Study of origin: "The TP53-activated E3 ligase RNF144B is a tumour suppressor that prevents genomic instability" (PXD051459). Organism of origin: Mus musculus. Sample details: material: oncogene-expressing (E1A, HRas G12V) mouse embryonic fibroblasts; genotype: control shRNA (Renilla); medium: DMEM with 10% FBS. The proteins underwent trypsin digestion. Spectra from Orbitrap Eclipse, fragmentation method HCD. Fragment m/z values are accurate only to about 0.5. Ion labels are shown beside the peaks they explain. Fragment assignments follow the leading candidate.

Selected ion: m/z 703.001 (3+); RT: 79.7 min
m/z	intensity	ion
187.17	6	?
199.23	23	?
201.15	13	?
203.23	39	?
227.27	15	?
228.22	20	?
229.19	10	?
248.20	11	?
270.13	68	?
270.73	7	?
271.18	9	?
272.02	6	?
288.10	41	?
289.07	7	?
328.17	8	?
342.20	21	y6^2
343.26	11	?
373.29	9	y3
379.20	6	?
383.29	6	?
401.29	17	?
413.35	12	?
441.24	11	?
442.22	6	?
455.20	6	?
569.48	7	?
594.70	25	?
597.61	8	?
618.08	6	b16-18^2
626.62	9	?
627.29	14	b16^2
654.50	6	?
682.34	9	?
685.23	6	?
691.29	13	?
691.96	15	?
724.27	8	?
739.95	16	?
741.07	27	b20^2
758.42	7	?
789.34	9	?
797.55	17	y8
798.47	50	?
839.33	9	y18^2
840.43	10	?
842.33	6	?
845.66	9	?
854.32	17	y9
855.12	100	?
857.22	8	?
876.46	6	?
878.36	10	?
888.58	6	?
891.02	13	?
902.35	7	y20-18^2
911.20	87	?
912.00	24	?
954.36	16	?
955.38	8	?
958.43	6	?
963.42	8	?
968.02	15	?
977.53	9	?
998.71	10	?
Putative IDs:
1. GGGGGSGLHC(+57.02)AGNGGGGGGGPRVVR: 98%
Mods: carbamidomethylation on C10 | Monoisotopic mass: 2105.9886 Da | Backbone bonds with an ion: 6 of 24 | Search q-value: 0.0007 | Protein: Sorting nexin-27 (Snx27, Q3UHD6) | Residues: 19-43 | Species: Mus musculus | Neutral mass: 2105.981 Da | Termini: one end was not made by the enzyme | Residues the ladder does not order: G1-G7, L8-G16, P21-R22, V23-R25